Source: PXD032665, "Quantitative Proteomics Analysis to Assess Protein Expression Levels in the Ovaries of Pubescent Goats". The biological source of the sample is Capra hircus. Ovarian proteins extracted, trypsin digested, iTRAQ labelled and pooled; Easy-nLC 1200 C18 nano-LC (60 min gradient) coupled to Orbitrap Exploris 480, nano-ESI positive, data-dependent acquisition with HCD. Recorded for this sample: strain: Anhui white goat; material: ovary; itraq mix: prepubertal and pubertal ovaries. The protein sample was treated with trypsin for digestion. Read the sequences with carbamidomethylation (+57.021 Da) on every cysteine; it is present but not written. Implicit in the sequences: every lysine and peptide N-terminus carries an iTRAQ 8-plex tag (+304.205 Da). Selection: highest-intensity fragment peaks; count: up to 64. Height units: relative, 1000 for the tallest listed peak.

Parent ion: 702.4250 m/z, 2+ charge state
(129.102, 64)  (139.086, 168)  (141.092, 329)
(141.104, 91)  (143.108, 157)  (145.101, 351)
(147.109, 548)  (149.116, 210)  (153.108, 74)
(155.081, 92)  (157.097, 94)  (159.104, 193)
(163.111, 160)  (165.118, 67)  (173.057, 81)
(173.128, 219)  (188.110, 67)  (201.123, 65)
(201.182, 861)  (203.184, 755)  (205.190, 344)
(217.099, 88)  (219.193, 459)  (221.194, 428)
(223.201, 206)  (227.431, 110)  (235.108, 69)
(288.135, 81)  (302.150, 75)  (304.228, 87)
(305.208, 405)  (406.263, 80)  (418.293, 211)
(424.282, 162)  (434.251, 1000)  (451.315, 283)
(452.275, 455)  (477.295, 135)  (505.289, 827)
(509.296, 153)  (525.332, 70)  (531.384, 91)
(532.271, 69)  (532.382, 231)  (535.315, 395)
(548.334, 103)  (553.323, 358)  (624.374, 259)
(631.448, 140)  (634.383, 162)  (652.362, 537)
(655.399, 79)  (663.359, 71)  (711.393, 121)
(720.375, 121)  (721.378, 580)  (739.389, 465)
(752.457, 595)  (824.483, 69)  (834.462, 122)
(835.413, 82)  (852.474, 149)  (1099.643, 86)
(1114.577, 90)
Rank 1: FTVPGFK
Certainty: 0.95
Modified residues: only the fixed ones; Molecular formula: C54[13C]14H106N14[15N]2O15; Calculated mass: 1402.8434 Da; Error: -5.7 ppm; Share of listed intensity explained: 19%; Cleavages seen: 5 of 6; Order not fixed by the main ion series: G5-F6
Fragment ions: 451.315 (y1); 655.399 (y3); 752.457 (y4); 452.275 (b1); 553.323 (b2); 535.315 (b2-H2O); 634.383 (b3-H2O); 424.282 (a1); 525.332 (a2); 305.208 (whole tag)